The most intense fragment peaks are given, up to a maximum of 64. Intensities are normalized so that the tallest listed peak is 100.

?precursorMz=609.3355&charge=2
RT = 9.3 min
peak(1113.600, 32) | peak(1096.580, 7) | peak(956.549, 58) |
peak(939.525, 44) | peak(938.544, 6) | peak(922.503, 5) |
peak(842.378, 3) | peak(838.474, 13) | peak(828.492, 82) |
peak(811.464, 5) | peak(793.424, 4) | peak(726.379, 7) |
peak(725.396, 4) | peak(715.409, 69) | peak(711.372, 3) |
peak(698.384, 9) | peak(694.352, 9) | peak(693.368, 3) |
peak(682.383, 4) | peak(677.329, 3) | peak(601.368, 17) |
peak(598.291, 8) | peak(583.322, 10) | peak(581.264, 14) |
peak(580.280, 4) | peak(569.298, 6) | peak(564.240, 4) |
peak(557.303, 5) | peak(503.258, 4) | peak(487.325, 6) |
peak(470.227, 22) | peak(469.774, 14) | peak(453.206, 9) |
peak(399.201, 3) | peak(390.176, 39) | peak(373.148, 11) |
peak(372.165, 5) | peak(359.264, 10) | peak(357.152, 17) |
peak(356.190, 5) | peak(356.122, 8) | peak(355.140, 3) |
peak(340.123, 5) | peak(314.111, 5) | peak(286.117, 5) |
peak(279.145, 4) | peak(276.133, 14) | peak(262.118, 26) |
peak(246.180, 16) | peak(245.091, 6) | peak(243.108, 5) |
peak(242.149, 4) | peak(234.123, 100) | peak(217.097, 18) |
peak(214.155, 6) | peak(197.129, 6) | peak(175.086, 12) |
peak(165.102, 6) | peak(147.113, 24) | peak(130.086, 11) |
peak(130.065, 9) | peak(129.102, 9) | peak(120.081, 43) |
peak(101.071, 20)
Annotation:
101.071,immonium Q
120.081,immonium F
129.102,y1-H2O
130.086,y1-NH3
147.113,y1
214.155,QI-CO internal
234.123,a2
242.149,QI internal
243.108,NQ internal
245.091,b2-NH3
246.180,y2
262.118,b2
276.133,FQ internal
356.190,QIN internal
357.152,NNQ internal
359.264,y3
372.165,b3-H2O
373.148,b3-NH3
390.176,b3
487.325,y4
503.258,b4
601.368,y5
698.384,y6-NH3
715.409,y6
811.464,y7-NH3
828.492,y7
842.378,b7-NH3
939.525,y8-NH3
956.549,y8
Candidate sequences:
#1 NFQINNQIVK, 0.99
Elemental formula: C54H88N16O16
Theoretical neutral mass: 1216.6564 Da
Error: +0.0 ppm
Intensity explained: 70%
Cleavages seen: 8 of 9

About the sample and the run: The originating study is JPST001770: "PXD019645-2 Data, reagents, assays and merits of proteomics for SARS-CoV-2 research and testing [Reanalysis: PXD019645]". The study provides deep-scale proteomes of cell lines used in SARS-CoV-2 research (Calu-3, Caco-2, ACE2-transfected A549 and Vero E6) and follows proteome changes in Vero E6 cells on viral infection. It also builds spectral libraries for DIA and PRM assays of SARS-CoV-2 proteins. The peptides come from proteins digested with trypsin. Spectra were acquired on Orbitrap Fusion Lumos.